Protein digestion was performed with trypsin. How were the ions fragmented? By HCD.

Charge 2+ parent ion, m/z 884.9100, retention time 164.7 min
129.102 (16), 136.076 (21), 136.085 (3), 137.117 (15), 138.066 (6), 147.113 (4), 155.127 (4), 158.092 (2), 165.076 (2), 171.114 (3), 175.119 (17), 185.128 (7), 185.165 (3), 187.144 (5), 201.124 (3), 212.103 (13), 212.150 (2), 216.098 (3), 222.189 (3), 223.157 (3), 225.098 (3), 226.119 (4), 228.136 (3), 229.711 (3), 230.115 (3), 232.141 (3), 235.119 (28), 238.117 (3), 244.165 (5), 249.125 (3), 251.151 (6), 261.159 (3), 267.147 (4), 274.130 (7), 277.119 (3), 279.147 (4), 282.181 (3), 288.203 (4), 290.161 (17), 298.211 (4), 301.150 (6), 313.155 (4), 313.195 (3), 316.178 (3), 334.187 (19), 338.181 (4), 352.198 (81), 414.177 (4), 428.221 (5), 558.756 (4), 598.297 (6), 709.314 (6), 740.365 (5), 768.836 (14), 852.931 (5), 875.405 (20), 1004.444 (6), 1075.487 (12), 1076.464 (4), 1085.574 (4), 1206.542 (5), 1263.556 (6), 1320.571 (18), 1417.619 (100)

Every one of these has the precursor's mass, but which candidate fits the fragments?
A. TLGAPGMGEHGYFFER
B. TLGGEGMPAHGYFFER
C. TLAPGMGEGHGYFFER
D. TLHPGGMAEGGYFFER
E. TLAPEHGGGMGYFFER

Which one? D, TLHPGGMAEGGYFFER.

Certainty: very high
Annotated peaks: y13 at 1417.62 | b3 at 352.20 | internal-HP at 235.12 | immonium Y at 136.08 | y7 at 875.41 | b3-H2O at 334.19 | y12 at 1320.57 | y1 at 175.12 | y14-H2O²⁺ at 768.84 | internal-PGG at 212.10 | y9 at 1075.49 | y4 at 598.30 | internal-LH at 251.15 | y8 at 1004.44 | y13²⁺ at 709.31 | y11 at 1263.56 | a2 at 187.14 | internal-PGGMA at 414.18 | internal-FE at 277.12 | internal-FE-CO at 249.13 | internal-LH-CO at 223.16 | y1-NH3 at 158.09